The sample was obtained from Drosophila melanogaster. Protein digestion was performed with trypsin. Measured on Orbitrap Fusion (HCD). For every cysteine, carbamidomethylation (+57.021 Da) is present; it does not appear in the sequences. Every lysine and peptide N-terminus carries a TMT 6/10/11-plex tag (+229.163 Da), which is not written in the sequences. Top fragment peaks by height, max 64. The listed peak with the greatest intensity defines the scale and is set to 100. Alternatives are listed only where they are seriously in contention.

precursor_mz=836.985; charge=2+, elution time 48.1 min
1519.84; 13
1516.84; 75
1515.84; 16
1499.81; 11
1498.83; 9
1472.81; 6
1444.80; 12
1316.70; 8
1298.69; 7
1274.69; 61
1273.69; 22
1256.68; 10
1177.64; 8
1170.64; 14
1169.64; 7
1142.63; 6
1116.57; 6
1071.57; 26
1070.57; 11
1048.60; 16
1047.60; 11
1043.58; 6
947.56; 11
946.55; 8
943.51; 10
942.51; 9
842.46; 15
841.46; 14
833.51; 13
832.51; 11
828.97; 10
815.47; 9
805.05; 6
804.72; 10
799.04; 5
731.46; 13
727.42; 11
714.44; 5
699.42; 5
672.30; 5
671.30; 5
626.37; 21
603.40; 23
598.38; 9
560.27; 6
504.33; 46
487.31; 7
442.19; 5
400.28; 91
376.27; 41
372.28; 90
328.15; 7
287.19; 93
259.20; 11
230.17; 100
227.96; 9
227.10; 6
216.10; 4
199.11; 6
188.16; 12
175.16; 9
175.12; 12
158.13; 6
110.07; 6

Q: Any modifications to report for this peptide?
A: No modifications to list.

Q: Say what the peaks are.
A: 376.27 -> y1, 504.33 -> y2, 603.40 -> y3, 731.46 -> y4, 832.51 -> y5, 946.55 -> y6, 1047.60 -> y7, 1273.69 -> y9, 287.19 -> b1, 400.28 -> b2, 626.37 -> b4, 727.42 -> b5, 841.46 -> b6, 942.51 -> b7, 1070.57 -> b8, 1169.64 -> b9, 487.31 -> y2-NH3, 714.44 -> y4-NH3, 1256.68 -> y9-NH3, 259.20 -> a1, 372.28 -> a2, 598.38 -> a4, 699.42 -> a5, 199.11 -> int PE-CO, 216.10 -> int TN, 227.10 -> int PE, 328.15 -> int PET, 442.19 -> int PETN, 671.30 -> int PETNTQ, 230.17 -> intact tag, 842.46 -> b6+i, 943.51 -> b7+i

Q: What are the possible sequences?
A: GLPETNTQVQK (confidence 99%)